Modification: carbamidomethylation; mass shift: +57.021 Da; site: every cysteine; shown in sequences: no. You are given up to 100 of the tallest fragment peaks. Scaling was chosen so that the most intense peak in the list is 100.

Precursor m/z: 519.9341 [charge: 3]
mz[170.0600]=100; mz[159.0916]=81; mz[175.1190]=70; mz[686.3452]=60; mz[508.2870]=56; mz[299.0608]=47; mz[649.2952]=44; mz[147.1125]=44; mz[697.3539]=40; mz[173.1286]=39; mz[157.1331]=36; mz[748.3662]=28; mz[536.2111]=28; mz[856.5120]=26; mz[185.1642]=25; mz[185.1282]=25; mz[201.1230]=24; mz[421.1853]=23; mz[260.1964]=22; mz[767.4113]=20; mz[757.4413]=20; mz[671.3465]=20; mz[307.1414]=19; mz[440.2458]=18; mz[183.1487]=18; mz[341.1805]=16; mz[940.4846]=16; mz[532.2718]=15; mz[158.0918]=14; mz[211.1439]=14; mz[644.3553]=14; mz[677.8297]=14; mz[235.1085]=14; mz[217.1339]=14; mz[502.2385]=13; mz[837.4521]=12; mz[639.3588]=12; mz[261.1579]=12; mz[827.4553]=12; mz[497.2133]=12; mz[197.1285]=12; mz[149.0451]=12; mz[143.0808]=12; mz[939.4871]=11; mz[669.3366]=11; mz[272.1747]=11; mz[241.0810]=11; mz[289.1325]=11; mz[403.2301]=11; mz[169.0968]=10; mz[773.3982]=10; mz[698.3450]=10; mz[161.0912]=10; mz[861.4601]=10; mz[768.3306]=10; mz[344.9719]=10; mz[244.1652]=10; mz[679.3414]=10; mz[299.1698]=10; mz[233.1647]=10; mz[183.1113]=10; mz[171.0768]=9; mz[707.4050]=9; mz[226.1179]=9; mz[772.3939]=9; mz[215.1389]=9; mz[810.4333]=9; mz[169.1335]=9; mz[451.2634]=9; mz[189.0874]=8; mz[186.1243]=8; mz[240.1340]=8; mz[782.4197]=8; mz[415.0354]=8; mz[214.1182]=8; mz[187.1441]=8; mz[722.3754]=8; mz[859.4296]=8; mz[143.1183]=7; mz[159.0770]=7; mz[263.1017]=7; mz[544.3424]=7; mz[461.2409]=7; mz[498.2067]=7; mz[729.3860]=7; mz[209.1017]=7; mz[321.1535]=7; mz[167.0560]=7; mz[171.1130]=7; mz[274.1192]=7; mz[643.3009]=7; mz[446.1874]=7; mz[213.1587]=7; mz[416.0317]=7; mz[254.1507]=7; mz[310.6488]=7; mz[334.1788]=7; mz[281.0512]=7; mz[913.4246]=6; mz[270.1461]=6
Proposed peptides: {"TPAAVQELVLDNCK": "confident"}
Elemental formula: C66H112N18O23S
Calculated mass: 1556.7868 Da
Bond coverage: 10 of 13
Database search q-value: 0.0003
Fragment assignments:
147.11	y1
307.14	y2
421.19	y3
536.21	y4
649.30	y5
748.37	y6
861.46	y7
270.15	b3
341.18	b4
440.25	b5
697.35	b7
810.43	b8
289.13	y2-18
671.35	y12-18^2+
679.34	b7-18
171.11	a2

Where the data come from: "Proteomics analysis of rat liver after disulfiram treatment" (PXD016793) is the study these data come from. Sample: Rattus norvegicus. The sample: strain: Sprague-Dawley; material: liver; treatment: none (standard diet alone); dose: 0 mg/kg body weight; medium: standard diet; time: 12 weeks. Cleavage enzyme: trypsin. Precursors were fragmented using HCD; instrument: Q Exactive.